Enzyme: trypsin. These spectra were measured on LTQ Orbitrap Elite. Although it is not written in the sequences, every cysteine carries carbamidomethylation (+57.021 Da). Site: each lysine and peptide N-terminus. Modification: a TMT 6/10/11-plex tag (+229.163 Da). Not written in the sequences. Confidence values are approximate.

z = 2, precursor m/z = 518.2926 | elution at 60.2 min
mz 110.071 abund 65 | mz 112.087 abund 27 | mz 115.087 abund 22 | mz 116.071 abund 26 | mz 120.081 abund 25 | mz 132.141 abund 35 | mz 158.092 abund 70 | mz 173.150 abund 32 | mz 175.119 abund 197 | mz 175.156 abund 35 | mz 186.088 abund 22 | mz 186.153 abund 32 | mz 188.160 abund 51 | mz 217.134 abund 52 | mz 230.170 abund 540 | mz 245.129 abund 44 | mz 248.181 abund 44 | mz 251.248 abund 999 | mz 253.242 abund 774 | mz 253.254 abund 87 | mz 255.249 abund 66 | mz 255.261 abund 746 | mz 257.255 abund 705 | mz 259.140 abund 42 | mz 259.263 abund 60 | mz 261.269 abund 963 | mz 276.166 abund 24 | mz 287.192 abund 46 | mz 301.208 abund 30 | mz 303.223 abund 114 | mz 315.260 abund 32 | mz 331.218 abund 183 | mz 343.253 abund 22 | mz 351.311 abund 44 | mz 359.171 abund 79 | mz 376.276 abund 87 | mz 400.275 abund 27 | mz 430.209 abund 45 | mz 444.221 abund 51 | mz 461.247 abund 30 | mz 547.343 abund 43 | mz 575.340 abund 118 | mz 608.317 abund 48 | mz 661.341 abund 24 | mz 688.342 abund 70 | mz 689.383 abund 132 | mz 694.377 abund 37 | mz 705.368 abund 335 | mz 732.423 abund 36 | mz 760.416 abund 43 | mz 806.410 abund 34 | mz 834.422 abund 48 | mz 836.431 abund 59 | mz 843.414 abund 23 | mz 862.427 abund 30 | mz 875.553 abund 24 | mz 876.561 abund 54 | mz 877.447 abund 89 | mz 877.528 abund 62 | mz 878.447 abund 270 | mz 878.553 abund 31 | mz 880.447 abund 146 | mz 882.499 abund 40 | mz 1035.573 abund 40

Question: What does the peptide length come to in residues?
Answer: It has 7 residues.

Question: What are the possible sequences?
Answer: TPFNATR - 0.99

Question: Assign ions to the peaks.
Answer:
y1 175.119
y2 276.166
y4 461.247
y5 608.317
y6 705.368
b1 331.218
b3 575.340
b4 689.383
b5 760.416
y1-NH3 158.092
y2-NH3 259.140
y4-NH3 444.221
y6-NH3 688.342
a1 303.223
a2 400.275
a3 547.343
a5 732.423
parent 1035.573
imm(R-NH3) 112.087
imm(F) 120.081
intact tag 230.170

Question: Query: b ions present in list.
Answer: b1, b3, b4 and b5.